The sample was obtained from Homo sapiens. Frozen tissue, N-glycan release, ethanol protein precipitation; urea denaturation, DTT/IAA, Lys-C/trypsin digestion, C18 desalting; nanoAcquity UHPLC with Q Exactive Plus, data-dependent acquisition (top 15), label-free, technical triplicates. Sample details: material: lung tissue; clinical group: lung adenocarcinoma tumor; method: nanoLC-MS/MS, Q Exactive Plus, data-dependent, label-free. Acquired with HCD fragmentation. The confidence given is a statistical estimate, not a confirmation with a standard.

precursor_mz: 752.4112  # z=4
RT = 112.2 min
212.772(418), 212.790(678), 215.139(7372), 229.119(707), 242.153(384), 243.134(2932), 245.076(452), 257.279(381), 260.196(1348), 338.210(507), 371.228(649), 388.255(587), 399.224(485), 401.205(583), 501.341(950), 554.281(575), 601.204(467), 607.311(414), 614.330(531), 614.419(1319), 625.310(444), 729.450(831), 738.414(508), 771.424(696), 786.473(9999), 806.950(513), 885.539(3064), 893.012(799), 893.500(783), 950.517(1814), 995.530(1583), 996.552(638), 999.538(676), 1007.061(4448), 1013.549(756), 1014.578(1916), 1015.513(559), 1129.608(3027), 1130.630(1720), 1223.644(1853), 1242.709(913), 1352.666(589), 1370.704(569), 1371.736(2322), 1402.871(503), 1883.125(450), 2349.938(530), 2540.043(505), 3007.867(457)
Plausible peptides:
#1 [+43.0058]-LSAAHTKEILDTALKEIDEVGDLLQLK 0.99
Measured neutral mass: 3005.616 Da
Stretches of unproven order: L1-I9, T12-A13, L14-K15, L26-K27
Assigned peaks: 215.139 (int. EI-CO), 229.119 (int. LD), 243.134 (int. EI), 245.076 (int. DE), 260.196 (y2), 371.228 (y3-NH3), 388.255 (y3), 399.224 (int. GDLL), 401.205 (int. LDTA), 501.341 (y4), 614.419 (y5), 729.450 (y6), 786.473 (y7), 806.950 (y14++), 885.539 (y8), 893.012 (y16++), 950.517 (y17++), 1007.061 (y18++), 1014.578 (y9), 1129.608 (y10), 1242.709 (y11), 1371.736 (y12)